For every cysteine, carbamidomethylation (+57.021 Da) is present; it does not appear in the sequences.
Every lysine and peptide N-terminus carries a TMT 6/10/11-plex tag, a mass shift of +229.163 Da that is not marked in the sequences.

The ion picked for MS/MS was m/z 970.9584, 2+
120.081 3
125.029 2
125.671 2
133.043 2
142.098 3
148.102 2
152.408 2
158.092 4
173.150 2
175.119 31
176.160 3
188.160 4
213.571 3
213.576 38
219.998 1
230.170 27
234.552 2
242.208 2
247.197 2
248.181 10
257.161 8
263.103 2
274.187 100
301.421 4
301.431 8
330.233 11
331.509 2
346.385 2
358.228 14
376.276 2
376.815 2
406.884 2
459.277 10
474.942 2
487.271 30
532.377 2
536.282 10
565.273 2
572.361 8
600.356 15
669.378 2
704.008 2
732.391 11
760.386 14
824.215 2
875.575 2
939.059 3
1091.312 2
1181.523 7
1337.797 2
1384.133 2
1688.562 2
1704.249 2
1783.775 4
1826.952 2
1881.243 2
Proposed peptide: QELCPMGTGSDFDVR [confident]
Chemical formula: C78[13C]4H130N21[15N]O28S2; Mass error: +2.7 ppm; Bonds covered: 7 of 14; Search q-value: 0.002; Source protein: SLIT and NTRK-like protein 4 (Slitrk4, Q810B8); Precursor neutral mass: 1939.902 Da; Stretches of unproven order: P5-D11, F12-D13
Assignments: 120.081 -> imm(F), 133.043 -> imm(C(cam)), 158.092 -> y1-NH3, 175.119 -> y1, 230.170 -> tag ion, 257.161 -> y2-NH3, 263.103 -> int. DF, 274.187 -> y2, 330.233 -> a1, 358.228 -> b1, 459.277 -> a2, 487.271 -> b2, 536.282 -> y4, 572.361 -> a3, 600.356 -> b3, 732.391 -> a4, 760.386 -> b4, 1181.523 -> y11

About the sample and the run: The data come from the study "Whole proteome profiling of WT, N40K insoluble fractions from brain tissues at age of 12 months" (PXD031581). The sample originates from Mus musculus. The sample: run type: fraction series; material: hippocampus; time: 12 months of age; extract: RIPA-insoluble fraction (8 M urea, 2% SDS); tmt mix: wild type and N40K transgenic; fraction: 30. Cleaved with trypsin. Spectra were recorded on Q Exactive HF using HCD fragmentation.